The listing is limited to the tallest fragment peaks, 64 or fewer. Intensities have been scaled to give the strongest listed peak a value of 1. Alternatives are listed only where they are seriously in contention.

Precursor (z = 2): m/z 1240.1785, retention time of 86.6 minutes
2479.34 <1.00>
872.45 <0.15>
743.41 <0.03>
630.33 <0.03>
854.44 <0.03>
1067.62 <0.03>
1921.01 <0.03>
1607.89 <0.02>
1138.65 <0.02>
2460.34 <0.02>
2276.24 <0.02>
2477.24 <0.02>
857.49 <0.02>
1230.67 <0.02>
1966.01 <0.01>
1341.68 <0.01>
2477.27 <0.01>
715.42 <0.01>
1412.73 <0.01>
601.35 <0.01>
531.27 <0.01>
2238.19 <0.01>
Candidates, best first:
1. LQASMVLEPQLMAPIQQGQVIGK [90%]
Elemental formula: C109H187N29O32S2; Theoretical neutral mass: 2478.3338 Da; Intensity explained: 92%; Bonds covered: 9 of 22
Interpreted peaks:
531.27  b(5)
630.33  b(6)
715.42  a(7)
743.41  b(7)
854.44  b(8)-H2O
857.49  y(8)
872.45  b(8)
1067.62  y(10)
1138.65  y(11)
1341.68  b(12)
1412.73  b(13)
1607.89  y(15)
2238.19  y(21)
2276.24  b(21)
2479.34  precursor

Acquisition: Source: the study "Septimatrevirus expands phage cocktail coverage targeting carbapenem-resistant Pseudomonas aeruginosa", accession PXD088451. Protein cleavage by trypsin. Spectra from timsTOF HT.